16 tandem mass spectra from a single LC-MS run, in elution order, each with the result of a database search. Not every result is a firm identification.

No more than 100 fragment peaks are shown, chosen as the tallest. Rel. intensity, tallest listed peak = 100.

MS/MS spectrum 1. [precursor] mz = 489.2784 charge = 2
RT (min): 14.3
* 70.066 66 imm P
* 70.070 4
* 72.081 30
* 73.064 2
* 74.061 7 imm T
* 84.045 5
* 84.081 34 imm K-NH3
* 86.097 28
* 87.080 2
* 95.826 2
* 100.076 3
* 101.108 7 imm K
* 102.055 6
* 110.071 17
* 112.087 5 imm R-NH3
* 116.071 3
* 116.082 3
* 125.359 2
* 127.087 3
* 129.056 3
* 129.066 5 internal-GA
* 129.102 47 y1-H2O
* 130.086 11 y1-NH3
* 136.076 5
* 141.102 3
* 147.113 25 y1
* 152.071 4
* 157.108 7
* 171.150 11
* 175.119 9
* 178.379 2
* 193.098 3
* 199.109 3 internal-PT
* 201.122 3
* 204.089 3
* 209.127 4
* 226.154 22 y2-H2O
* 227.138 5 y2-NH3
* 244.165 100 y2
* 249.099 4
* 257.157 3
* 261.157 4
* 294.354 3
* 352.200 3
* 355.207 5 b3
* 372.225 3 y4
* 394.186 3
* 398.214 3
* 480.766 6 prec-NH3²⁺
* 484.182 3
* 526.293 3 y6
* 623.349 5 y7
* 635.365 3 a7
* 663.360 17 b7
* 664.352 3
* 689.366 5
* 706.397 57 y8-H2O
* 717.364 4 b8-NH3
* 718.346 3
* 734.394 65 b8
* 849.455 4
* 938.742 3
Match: RPTPPGGAPK
Chance of being right: 99%
Residues the ladder does not order: R1-T3, P5-G6

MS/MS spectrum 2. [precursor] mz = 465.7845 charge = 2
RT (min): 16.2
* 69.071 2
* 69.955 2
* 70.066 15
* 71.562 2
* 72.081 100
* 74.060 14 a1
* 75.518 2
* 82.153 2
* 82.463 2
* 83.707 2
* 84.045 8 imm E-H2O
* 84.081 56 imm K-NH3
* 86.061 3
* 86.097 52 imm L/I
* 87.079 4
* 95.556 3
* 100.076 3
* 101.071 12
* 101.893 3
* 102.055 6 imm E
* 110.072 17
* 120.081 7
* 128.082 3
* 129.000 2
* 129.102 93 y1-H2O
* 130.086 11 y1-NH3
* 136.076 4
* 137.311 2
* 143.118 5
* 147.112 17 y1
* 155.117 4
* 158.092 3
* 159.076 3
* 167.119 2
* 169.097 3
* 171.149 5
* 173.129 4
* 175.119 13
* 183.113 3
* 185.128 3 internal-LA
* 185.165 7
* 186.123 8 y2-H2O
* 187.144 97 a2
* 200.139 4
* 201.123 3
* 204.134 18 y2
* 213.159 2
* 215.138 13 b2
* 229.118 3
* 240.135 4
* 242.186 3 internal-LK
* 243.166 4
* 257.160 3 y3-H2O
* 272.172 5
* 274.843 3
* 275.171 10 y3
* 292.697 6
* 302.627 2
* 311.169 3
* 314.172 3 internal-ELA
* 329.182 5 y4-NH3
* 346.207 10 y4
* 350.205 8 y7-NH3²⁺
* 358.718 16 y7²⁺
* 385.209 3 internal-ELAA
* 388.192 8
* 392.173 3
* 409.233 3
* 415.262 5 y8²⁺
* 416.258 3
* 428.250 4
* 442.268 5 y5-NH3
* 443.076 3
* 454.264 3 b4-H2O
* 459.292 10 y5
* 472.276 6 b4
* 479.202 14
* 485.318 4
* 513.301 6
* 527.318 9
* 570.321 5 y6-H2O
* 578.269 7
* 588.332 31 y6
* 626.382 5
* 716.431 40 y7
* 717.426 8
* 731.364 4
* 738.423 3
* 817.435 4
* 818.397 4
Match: TLKELAAGK
Chance of being right: 99%
Residues the ladder does not order: none

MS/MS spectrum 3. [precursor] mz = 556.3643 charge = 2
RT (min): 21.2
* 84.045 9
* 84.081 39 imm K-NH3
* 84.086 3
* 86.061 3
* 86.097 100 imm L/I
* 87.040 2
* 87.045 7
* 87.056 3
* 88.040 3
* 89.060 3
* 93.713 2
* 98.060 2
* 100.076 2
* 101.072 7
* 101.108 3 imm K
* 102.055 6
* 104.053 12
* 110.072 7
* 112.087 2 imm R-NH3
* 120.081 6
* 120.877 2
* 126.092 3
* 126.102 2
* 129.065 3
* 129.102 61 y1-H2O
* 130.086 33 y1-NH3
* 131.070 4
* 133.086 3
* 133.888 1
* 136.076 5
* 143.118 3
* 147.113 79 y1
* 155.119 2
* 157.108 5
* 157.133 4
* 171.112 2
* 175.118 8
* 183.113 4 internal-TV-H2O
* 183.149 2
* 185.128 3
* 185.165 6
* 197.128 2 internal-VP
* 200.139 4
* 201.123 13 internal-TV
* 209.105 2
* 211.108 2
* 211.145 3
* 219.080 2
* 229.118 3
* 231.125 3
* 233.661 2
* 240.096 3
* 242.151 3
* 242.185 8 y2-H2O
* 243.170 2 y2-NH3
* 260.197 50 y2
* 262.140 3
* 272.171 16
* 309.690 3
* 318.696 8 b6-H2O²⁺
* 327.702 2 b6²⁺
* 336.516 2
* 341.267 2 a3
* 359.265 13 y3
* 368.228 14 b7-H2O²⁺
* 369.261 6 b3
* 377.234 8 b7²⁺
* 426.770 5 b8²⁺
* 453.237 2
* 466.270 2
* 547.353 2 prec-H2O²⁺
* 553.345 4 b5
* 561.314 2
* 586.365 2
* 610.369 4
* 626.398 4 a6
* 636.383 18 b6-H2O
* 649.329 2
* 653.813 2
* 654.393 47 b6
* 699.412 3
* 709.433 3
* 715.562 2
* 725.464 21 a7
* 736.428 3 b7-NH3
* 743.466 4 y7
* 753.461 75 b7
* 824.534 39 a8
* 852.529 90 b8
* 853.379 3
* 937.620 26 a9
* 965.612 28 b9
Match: RIVPSTVVIK
Chance of being right: 99%
Residues the ladder does not order: R1-V3, P4-S5

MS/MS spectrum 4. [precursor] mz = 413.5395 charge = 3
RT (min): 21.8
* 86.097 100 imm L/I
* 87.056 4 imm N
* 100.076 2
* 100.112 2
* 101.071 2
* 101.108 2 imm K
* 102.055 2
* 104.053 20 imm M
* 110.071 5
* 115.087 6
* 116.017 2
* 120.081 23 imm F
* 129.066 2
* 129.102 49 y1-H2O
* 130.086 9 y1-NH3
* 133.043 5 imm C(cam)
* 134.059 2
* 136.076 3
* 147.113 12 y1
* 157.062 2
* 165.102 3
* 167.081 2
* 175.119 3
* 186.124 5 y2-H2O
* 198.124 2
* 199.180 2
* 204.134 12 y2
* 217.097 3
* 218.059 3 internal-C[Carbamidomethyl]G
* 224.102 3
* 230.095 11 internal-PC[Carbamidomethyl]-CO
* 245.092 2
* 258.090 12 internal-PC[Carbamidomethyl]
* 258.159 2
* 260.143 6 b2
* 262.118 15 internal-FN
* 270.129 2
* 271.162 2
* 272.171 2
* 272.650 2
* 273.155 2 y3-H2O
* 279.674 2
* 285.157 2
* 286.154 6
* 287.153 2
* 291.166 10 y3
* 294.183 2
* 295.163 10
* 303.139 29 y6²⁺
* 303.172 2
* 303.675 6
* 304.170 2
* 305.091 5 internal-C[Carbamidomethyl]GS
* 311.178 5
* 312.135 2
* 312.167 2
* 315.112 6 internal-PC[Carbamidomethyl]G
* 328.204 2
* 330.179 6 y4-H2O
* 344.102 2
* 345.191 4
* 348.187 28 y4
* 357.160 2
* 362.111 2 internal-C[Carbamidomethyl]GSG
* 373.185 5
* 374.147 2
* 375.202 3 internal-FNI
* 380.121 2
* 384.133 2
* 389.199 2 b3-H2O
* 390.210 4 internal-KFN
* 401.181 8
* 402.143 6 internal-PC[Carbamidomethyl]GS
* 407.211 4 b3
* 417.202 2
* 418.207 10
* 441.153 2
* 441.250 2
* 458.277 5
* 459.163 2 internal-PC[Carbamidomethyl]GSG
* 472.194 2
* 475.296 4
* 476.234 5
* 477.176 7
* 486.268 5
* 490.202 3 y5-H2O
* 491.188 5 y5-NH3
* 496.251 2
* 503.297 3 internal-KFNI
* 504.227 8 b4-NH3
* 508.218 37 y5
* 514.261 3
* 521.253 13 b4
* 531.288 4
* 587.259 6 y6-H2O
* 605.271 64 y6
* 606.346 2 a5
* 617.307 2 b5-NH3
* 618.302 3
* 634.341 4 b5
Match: MKFNIPC[Carbamidomethyl]GSGK
Chance of being right: 99%
Residues the ladder does not order: M1-K2

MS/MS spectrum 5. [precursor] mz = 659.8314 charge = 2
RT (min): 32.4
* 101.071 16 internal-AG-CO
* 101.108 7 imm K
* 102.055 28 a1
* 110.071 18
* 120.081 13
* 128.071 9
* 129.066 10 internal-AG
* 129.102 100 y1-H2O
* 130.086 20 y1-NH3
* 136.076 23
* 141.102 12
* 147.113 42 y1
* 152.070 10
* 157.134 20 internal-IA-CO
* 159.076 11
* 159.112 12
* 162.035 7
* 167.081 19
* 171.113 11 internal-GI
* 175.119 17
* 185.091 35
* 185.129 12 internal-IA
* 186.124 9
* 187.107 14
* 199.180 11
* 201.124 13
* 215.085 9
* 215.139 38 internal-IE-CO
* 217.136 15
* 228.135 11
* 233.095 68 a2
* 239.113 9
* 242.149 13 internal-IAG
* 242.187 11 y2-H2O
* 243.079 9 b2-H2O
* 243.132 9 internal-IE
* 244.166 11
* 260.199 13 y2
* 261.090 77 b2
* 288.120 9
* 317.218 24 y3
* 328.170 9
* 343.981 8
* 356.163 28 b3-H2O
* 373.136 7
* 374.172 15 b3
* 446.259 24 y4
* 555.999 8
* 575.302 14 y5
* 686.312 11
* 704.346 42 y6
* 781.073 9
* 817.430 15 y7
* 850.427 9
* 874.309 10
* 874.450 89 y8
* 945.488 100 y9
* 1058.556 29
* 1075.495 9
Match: EMIAGIEEEGLK
Chance of being right: 99%
Residues the ladder does not order: E1-M2

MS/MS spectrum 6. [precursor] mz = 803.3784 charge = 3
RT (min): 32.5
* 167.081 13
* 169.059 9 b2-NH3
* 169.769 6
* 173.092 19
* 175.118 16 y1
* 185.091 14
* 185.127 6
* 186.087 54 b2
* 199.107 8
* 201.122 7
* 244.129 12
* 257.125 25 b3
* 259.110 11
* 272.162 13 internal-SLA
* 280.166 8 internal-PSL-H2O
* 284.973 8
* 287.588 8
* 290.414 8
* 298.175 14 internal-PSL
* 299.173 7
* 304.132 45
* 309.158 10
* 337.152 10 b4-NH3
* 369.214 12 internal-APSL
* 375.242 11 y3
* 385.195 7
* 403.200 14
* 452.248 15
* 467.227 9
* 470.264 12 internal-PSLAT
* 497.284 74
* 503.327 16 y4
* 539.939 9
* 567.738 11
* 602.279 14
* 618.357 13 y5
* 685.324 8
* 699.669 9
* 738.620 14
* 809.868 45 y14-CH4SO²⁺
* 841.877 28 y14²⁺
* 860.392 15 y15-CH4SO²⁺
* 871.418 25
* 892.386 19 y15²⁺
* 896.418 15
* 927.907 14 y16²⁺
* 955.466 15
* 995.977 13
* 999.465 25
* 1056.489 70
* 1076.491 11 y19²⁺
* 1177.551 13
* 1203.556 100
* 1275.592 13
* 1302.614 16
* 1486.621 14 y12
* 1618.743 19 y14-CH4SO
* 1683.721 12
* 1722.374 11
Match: ANAPSLATPVM[Oxidation]DTEM[Oxidation]NDDKTVR
Chance of being right: 90%
Residues the ladder does not order: A1-N2, P4-L6, P9-V10, M11-D17, T20-V21
Apparently also in the isolation window: TAMVFGQMNEPPGAR/2 at m/z 803.38, with b2 173.09, b3 304.13, b4 403.20, y5 497.28, y9 999.47, y10 1056.49, y11 1203.56

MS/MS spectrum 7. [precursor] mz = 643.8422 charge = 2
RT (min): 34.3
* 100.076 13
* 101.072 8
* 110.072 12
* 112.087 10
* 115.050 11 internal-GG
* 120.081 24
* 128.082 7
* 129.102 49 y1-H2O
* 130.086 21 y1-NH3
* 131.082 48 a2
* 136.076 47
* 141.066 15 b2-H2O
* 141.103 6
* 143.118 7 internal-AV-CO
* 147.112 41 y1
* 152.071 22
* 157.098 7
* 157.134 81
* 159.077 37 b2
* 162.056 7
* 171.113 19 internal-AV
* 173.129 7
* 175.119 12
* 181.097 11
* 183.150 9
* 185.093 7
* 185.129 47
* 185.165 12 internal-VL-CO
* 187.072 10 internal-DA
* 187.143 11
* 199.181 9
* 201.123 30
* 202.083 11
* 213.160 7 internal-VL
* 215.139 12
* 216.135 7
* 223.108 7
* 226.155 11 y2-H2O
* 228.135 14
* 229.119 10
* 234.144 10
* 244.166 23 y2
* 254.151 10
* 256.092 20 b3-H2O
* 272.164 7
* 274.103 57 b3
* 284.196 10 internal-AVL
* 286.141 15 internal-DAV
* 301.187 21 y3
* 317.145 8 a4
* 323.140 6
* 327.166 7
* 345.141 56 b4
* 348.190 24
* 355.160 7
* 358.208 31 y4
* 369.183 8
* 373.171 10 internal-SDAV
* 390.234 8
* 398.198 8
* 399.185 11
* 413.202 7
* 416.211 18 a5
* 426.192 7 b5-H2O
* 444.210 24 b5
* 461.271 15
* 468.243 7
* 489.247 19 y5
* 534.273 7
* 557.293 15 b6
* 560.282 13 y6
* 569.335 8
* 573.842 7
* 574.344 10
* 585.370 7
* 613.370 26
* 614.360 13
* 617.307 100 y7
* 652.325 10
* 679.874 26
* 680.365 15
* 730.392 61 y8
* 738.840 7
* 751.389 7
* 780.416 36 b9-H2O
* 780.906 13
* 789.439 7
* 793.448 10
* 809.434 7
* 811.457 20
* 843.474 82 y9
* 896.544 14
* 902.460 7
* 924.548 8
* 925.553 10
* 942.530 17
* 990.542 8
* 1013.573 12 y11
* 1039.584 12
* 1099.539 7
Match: ASDAVLLGAMGGPK
Chance of being right: 99%
Residues the ladder does not order: A1-S2

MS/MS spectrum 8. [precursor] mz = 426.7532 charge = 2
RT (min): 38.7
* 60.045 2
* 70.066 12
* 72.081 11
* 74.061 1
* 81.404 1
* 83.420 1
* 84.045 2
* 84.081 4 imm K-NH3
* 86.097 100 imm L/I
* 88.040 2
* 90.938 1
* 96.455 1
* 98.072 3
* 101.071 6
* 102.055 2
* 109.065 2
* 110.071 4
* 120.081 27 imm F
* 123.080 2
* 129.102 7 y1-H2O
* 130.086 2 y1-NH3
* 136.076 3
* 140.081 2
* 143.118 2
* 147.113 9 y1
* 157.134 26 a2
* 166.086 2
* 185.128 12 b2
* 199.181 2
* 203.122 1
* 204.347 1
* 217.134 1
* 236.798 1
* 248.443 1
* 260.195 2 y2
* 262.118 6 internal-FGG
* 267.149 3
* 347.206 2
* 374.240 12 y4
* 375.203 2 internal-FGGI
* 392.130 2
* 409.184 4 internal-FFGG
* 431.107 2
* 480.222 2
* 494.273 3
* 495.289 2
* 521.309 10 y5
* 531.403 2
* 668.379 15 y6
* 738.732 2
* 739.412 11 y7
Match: LAFFGGIK
Chance of being right: 99%
Residues the ladder does not order: none

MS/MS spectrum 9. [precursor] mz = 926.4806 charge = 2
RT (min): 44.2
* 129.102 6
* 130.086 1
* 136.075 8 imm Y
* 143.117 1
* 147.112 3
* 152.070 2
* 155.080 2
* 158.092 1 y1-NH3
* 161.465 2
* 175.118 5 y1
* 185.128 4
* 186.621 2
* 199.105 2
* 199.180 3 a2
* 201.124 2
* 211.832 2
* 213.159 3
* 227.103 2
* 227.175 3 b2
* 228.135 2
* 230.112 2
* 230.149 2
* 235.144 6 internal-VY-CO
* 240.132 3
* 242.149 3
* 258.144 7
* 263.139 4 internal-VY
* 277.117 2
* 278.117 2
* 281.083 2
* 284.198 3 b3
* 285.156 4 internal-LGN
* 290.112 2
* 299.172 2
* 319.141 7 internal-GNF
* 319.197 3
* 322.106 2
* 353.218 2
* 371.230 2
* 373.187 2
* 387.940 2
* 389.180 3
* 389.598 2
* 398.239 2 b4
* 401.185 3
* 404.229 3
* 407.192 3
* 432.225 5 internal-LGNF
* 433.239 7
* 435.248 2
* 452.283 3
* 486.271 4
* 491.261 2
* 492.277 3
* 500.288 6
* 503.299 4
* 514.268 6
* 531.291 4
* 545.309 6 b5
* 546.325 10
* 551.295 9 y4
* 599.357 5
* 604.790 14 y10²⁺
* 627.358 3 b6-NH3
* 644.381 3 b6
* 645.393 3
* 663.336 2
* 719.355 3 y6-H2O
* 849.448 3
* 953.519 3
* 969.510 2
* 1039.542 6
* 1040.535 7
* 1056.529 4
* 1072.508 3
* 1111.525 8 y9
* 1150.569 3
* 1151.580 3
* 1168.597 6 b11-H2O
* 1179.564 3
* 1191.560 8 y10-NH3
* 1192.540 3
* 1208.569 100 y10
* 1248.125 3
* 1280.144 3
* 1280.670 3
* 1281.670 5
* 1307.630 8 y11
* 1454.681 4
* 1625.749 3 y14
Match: ILGNFVPPYNADVYNR
Chance of being right: 90%
Residues the ladder does not order: P8-D12, V13-N15

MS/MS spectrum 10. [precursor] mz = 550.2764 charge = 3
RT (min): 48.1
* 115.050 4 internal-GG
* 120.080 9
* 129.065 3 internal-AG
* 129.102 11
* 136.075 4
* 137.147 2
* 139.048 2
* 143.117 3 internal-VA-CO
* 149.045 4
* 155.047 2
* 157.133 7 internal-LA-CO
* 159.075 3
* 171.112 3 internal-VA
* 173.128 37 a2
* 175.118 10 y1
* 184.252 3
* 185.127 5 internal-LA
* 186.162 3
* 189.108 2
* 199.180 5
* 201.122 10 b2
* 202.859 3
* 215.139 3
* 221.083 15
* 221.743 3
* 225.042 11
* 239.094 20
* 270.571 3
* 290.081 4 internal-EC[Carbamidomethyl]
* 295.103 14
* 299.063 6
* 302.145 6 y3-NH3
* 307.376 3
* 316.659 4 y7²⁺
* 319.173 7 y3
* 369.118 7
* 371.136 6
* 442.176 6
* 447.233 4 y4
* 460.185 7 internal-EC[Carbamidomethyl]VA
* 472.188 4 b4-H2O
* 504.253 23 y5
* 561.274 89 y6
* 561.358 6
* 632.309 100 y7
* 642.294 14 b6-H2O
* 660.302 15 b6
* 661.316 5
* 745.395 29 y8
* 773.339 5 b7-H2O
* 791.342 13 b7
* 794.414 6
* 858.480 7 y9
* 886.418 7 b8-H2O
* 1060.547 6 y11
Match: SIEC[Carbamidomethyl]VAMLLAGGQGSR
Chance of being right: 99%
Residues the ladder does not order: S1-I2, E3-V5, G14-S15

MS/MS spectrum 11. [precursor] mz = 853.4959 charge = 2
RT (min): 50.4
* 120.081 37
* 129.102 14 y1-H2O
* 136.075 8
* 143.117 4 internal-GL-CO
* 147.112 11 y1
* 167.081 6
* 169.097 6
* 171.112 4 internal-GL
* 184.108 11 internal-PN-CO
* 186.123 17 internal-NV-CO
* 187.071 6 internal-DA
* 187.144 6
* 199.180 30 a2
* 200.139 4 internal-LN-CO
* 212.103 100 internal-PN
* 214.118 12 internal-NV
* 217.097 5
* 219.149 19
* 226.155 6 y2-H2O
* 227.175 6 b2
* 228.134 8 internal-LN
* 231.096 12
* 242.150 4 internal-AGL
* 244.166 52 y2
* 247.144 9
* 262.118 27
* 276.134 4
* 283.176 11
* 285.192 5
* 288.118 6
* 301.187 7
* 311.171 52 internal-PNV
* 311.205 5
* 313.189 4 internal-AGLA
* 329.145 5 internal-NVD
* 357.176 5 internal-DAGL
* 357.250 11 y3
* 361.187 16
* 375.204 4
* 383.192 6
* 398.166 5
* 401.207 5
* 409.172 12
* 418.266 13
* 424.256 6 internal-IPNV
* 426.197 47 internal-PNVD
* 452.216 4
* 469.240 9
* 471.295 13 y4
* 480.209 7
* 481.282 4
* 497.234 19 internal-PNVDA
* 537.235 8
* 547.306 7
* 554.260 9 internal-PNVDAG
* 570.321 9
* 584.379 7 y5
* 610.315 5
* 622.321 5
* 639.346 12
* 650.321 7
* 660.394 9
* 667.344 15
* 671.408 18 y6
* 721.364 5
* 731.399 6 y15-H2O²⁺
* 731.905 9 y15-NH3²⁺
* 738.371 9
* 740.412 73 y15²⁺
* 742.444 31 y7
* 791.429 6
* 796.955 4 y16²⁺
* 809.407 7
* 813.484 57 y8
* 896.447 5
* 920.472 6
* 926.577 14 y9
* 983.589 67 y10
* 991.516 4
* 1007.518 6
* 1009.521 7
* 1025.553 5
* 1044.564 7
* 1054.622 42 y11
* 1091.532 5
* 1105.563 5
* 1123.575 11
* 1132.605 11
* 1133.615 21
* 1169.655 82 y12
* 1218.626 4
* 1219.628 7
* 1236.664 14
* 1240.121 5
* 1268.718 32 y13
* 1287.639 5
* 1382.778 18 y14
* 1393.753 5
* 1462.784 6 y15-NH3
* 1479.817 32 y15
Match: IIPNVDAGLAASLNLPK
Chance of being right: 99%
Residues the ladder does not order: none

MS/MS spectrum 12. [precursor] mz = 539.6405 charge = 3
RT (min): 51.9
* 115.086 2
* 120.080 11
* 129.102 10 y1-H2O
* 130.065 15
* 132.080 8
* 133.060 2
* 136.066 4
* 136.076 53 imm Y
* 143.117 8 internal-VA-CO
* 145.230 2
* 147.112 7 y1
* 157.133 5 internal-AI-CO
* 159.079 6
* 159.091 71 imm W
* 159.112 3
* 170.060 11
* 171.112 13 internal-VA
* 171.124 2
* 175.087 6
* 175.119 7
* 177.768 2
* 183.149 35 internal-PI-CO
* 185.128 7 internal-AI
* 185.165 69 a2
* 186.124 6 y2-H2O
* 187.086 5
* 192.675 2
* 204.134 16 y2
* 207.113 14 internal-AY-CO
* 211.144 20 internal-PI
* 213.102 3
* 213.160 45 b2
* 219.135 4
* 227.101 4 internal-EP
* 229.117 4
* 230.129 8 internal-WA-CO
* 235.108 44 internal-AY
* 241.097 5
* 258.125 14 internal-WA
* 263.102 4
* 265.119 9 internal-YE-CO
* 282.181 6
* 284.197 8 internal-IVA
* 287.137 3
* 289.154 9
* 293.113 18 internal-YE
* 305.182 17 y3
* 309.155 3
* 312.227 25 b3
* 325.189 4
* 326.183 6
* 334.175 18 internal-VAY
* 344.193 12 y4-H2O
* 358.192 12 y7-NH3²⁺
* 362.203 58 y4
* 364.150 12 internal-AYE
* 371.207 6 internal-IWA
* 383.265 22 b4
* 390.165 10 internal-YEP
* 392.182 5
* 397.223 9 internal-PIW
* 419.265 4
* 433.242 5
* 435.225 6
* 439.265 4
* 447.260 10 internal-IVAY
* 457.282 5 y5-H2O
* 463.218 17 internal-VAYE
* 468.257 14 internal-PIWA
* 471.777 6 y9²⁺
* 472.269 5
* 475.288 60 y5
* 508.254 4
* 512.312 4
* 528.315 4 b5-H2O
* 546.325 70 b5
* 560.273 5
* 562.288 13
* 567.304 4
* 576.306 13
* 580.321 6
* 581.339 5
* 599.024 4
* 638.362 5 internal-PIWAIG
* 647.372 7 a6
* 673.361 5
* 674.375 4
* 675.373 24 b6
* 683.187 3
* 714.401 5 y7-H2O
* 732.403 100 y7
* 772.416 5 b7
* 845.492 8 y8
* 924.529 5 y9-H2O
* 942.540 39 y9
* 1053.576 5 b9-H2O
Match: VIVAYEPIWAIGTGK
Chance of being right: 99%
Residues the ladder does not order: V1-I2, W9-A10

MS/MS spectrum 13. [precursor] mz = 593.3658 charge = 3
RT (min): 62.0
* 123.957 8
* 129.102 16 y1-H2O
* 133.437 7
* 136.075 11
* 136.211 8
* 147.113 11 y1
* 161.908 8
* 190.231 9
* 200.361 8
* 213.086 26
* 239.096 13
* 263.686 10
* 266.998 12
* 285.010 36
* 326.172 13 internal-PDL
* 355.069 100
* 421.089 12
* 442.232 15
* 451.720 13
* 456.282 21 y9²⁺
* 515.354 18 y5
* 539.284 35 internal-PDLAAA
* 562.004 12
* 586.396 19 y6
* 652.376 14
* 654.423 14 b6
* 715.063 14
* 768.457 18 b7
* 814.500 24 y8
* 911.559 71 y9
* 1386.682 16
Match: LAKDLLNVPDLAAAILK
Chance of being right: 90%
Residues the ladder does not order: L1-L6, D10-L11, A13-L16

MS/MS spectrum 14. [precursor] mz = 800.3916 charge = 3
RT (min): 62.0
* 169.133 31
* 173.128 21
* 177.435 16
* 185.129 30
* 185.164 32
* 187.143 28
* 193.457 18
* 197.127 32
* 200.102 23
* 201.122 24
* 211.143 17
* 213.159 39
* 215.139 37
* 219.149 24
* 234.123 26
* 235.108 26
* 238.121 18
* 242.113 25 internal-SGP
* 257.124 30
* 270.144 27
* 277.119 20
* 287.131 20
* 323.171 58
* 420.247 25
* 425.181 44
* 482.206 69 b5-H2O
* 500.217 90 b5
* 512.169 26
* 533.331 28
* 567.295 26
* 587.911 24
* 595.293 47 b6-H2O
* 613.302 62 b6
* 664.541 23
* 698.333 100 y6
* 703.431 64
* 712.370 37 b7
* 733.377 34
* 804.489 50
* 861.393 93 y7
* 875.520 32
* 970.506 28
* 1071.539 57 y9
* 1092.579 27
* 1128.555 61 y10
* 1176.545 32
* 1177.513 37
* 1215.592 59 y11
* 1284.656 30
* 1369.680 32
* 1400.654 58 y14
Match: [Gln->pyro-Glu]-QVGMTLVSTVGGASGPLYGTAYMR
Chance of being right: 90%
Residues the ladder does not order: Q1-T5, S8-V10, G11-A13, P16-L17, G19-R24

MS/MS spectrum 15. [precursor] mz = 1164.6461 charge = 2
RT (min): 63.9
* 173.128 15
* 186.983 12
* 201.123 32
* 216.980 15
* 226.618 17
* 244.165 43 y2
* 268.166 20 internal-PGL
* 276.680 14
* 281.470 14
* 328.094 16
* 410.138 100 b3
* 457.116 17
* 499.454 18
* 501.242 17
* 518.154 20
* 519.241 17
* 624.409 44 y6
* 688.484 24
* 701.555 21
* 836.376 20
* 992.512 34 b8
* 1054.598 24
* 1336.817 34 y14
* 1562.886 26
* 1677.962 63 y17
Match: MYDLKPMLPFVGGGVVPGLIPK
Chance of being right: 60%
Alternatives: something else 40%

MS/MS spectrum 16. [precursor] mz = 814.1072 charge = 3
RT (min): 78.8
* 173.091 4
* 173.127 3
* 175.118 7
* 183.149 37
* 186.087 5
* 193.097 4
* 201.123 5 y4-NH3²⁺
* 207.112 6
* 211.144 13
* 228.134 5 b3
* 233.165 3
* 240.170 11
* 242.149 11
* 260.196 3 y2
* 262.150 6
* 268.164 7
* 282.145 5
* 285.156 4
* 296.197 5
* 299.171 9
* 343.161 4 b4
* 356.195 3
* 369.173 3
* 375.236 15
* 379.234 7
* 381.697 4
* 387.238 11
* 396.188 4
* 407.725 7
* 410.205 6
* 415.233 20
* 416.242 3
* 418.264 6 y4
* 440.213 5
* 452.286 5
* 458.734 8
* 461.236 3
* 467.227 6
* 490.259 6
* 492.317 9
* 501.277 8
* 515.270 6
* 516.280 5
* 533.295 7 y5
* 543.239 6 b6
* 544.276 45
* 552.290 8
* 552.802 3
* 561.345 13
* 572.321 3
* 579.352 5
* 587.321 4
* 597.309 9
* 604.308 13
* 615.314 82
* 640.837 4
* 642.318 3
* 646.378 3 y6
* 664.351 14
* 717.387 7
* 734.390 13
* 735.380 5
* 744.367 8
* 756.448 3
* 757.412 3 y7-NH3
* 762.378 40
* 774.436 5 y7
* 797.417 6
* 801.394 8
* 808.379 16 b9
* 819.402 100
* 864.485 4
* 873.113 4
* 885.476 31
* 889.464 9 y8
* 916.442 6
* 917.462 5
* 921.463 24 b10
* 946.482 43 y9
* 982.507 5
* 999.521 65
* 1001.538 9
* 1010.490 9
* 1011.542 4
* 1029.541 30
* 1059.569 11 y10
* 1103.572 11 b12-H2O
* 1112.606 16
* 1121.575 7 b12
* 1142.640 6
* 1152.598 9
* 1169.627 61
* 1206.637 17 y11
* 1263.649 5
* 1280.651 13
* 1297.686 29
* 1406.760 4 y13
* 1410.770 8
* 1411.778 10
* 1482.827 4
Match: LGGDEAPPAIISIFLGDQLDSALK
Chance of being right: 99%
Residues the ladder does not order: L1-G3, E5-A6, P7-A9, S21-A22, L23-K24

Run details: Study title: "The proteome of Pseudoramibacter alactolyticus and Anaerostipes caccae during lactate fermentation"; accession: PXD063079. Species in the dataset: Anaerostipes caccae and Pseudoramibacter alactolyticus. Proteomics of the chain-elongating bacteria Pseudoramibacter alactolyticus and Anaerostipes caccae grown on lactate with added acetate. For P. alactolyticus, the effect of leaving out acetate on the soluble proteome was also tested by comparing cultures grown on lactate with and without acetate. Sample conditions: material: cells; time: mid-exponential phase. Peptides were generated by digestion with trypsin. Mass spectrometer Q Exactive, fragmentation HCD.